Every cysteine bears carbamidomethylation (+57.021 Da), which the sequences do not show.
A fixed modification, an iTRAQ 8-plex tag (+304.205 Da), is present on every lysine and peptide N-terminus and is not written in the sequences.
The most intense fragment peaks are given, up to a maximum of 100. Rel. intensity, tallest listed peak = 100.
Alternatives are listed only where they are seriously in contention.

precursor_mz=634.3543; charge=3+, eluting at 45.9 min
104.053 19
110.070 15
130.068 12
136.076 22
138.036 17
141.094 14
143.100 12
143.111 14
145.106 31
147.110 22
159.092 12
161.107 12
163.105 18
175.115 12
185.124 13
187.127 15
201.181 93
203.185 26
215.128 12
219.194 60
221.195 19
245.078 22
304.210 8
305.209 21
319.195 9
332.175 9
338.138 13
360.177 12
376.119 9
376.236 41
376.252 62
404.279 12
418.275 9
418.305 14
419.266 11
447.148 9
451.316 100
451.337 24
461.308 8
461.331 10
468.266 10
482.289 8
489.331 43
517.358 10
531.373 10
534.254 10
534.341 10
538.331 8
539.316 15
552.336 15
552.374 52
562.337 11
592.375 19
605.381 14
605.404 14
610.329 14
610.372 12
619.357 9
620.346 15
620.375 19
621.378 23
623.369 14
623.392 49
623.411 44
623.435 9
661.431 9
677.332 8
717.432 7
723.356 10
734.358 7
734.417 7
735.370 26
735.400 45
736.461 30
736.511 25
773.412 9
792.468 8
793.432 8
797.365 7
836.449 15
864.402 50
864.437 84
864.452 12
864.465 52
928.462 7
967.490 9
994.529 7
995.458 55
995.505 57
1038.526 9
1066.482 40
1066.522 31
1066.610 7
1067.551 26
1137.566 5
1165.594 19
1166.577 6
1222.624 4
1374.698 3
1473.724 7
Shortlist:
1. ALMDEMAVIATK [99%]
Matched intensity: 30%
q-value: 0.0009
Measured neutral mass: 1900.041 Da
Identified fragments: immonium M 104.05, internal MDE 376.12, b1 376.25, y5 2+ 418.28, y1 451.32, a2 461.33, b2 489.33, y2 552.37, a3 592.38, y3-H2O 605.38, b3 620.38, y3 623.41, b4 735.40, a5 836.45, b5 864.44, a7 1038.53, b7 1066.52, b8 1165.59

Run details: Sample origin: Arachis hypogaea. The sample: run type: fraction series; material: shell; extract: high-pH reversed-phase peptide fraction; itraq channels: mixed treatment conditions. The proteins were cleaved with trypsin. The experiment used TripleTOF 5600 as its mass spectrometer.